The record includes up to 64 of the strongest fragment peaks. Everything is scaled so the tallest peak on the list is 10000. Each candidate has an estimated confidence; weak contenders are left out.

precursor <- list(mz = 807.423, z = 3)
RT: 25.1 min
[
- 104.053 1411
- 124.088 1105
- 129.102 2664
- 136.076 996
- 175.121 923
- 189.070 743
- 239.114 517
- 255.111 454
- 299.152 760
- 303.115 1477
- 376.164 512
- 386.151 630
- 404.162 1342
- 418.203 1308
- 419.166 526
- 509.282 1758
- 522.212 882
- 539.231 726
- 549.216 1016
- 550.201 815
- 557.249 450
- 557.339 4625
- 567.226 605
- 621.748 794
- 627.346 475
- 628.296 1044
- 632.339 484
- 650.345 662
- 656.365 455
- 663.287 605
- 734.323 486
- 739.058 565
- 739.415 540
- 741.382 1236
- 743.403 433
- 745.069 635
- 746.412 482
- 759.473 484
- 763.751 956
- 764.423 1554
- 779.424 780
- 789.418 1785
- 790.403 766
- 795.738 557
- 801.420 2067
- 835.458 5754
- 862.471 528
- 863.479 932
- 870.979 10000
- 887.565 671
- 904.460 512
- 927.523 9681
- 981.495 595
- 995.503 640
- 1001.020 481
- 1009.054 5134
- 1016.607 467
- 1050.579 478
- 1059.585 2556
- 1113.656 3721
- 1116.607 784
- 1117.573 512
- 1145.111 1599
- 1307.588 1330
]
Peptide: MGNTYIAPGRMDPEKIIRETK
Estimated confidence: near certain
PTMs: none
Calculated monoisotopic mass: 2419.2352 Da
Explained intensity: 71%
Backbone bonds with an ion: 11 of 20
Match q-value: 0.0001
Precursor neutral mass: 2419.247 Da
Stretches of unproven order: P8-D12, I16-K21
Ion assignments: y(15)^2 870.98, y(16)^2 927.52, y(14)^2 835.46, y(17)^2 1009.05, y(9)^2 557.34, y(9) 1113.66, y(1)-H2O 129.10, y(18)^2 1059.59, p-H2O^3 801.42, y(20)^2 1145.11, b(3) 303.12, imm M 104.05, b(4) 404.16, b(12) 1307.59, b(5)-H2O 549.22, imm Y 136.08, b(5)-NH3 550.20, y(19)^2 1116.61, b(2) 189.07, a(5) 539.23, y(7) 887.57, b(4)-H2O 386.15, b(5) 567.23, b(6)-NH3 663.29, y(15)-NH3^2 862.47, a(4) 376.16, b(7)-NH3 734.32, y(6) 759.47, y(18)-H2O^2 1050.58, y(8) 1016.61, internal PGRMD 557.25

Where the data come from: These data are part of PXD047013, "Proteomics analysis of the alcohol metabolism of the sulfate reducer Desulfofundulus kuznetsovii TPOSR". Sampled organism(s): Desulfofundulus sp. TPOSR. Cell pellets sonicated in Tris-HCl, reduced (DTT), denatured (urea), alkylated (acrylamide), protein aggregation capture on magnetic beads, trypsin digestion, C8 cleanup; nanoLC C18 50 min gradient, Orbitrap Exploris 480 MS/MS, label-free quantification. Conditions of this sample: strain: TPOSR (DSM 110707); genome: GCF_011393055.1; material: cells; treatment: lactate (20 mM) as electron donor; time: mid-exponential phase. Enzyme: trypsin. Acquired on Orbitrap Exploris 480 with HCD.